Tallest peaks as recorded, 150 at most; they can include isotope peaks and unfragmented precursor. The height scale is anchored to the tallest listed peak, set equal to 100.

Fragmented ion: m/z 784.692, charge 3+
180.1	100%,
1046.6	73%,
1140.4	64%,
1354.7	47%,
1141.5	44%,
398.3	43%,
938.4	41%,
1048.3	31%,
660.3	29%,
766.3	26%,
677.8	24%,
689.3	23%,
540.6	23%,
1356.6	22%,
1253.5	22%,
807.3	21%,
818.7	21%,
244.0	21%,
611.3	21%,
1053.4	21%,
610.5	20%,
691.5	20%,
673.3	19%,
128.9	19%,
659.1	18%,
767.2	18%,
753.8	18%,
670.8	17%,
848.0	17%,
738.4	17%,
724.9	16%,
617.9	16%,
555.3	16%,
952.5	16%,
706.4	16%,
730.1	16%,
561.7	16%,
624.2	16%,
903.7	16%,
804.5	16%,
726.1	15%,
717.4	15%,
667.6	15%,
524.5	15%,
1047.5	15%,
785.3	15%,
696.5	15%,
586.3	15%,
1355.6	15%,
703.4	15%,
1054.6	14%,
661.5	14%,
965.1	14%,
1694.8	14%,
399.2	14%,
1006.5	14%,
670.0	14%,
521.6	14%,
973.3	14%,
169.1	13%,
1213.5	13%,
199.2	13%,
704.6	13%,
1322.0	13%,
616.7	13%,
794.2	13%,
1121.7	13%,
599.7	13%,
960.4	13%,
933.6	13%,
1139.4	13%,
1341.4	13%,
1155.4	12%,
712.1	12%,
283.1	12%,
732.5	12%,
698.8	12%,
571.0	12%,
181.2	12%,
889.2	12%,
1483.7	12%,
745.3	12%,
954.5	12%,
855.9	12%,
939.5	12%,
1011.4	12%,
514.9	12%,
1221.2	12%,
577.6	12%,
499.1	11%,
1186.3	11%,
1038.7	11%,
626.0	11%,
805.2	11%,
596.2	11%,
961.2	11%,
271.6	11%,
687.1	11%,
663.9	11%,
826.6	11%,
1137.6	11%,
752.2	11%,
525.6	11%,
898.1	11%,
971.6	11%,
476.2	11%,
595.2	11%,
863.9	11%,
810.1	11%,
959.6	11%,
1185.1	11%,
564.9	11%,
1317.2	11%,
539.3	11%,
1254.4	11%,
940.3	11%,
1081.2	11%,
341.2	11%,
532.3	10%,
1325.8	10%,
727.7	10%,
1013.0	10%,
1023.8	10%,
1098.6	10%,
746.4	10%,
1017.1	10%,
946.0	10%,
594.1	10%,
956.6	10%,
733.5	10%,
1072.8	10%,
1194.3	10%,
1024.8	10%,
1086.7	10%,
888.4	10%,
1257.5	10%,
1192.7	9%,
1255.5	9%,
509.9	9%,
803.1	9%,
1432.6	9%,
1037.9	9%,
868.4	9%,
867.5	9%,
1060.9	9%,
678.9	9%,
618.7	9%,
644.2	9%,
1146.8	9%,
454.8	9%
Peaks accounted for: no assignments
Candidates, best first: no peptide assigned
Precursor neutral mass: 2351.054 Da

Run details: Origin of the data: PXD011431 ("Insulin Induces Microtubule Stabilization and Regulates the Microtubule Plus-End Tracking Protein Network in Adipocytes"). The study covers Rattus norvegicus and Mus musculus. The study asks how insulin regulates microtubules and the plus-end tracking protein network, centred on CLASP2 and G2L1, in 3T3-L1 adipocytes. Targeted phosphoproteomics of immunoprecipitated proteins in insulin-treated versus untreated cells, and G2L1 interactome studies, were done by gel-based LC-MS. Immunoprecipitation, SDS-PAGE with Coomassie stain; interactome lanes cut into seven slices or single protein bands excised; in-gel trypsin digestion, C18 desalting; LC-MS/MS on Orbitrap Elite and Orbitrap Fusion Lumos. Expect fragment mass errors of up to 0.5 m/z.